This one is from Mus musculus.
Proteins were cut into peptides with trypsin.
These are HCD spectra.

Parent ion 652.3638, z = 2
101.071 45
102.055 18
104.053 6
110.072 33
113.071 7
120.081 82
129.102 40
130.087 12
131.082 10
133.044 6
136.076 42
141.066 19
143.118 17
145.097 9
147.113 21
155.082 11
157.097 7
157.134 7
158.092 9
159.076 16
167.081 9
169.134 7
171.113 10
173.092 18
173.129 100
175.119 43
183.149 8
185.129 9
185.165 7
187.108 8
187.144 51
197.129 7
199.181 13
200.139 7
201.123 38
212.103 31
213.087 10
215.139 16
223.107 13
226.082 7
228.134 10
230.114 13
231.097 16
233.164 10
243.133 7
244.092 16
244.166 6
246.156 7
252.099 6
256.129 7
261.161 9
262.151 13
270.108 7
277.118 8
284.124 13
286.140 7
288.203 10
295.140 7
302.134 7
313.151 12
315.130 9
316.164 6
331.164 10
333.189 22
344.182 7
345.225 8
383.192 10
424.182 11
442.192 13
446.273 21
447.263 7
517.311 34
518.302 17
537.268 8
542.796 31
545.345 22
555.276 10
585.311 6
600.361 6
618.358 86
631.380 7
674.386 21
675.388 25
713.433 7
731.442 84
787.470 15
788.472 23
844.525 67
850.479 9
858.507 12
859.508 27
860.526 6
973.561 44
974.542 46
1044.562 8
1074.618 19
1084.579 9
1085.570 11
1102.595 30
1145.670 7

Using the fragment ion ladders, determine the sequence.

For precursor m/z 652.3638 and charge 2+: neutral mass 1302.713 Da.

y series, read from the C-terminus, starting from water plus a proton (19.018):
y1 175.119: +156.101 = R
y2 262.151: +87.032 = S
y3 333.189: +71.038 = A
y4 446.273: +113.084 = L/I
y5 517.311: +71.038 = A
y6 618.358: +101.047 = T
y7 731.442: +113.084 = L/I
y8 844.525: +113.083 = L/I
y9 973.561: +129.036 = E
y10 1074.618: +101.057 = T
Mass difference, last y ion to MH+: 229.10 = perhaps Q + T (order unknown)

Series: b; read from: N-terminus; start: a proton (1.007):
b2 159.076: +158.069 = perhaps A + S, or G + T (order unknown)
b3 230.114: +71.038 = A
b4 331.164: +101.050 = T

Putting the steps together: (158.069 Da)ATELLTALASR. This is not a full sequence. I and L are not distinguished.

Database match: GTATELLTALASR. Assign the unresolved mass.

Gap 158.069 -> GT (158.069)
The whole peptide comes to 1302.714 Da, against 1302.713 measured.

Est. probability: 99%
Identified fragments: 102.055 imm E; 131.082 a2; 141.066 b2-H2O; 158.092 y1-NH3; 159.076 b2; 175.119 y1; 212.103 b3-H2O; 230.114 b3; 262.151 y2; 284.124 internal ATE-H2O; 302.134 internal ATE; 313.151 b4-H2O; 316.164 y3-NH3; 331.164 b4; 333.189 y3; 344.182 internal TEL; 442.192 b5-H2O; 446.273 y4; 517.311 y5; 555.276 b6-H2O; 618.358 y6; 713.433 y7-H2O; 731.442 y7; 844.525 y8; 973.561 y9; 1074.618 y10